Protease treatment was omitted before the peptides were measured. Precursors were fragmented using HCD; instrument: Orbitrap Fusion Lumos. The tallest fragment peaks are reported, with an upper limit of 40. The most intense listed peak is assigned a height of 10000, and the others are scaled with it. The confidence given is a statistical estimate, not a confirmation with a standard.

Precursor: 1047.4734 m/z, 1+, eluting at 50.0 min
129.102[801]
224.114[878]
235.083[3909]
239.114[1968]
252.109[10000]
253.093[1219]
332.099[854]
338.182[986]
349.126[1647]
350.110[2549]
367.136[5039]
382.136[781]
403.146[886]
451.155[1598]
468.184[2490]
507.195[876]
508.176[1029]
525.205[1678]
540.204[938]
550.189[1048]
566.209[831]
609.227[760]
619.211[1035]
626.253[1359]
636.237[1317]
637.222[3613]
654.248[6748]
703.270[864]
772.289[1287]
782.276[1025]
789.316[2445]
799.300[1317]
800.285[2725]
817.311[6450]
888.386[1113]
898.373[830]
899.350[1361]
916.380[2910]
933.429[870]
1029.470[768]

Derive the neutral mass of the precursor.
M = (m/z − 1.00728) × 1 = 1046.466 Da.

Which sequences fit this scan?
NHDTGEYVL
Certainty: very high, 99%

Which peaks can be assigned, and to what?
252.109 = b2, 654.248 = b6, 817.311 = b7, 367.136 = b3, 637.222 = b6-NH3, 916.380 = b8, 800.285 = b7-NH3, 468.184 = b4, 789.316 = a7, 525.205 = b5, 451.155 = b4-NH3, 899.350 = b8-NH3, 626.253 = a6, 636.237 = b6-H2O, 799.300 = b7-H2O, 253.093 = int. HD, 888.386 = a8, 508.176 = b5-NH3, 403.146 = int. DTGE, 224.114 = a2, 507.195 = b5-H2O, 933.429 = y8, 898.373 = b8-H2O, 1029.470 = precursor-H2O

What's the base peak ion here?
Ion b2 is the peak at m/z 252.109: the first 2 residues (NH), charge 1+.

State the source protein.
ELL-associated factor 1 (EAF1, Q96JC9), residues 91 to 99.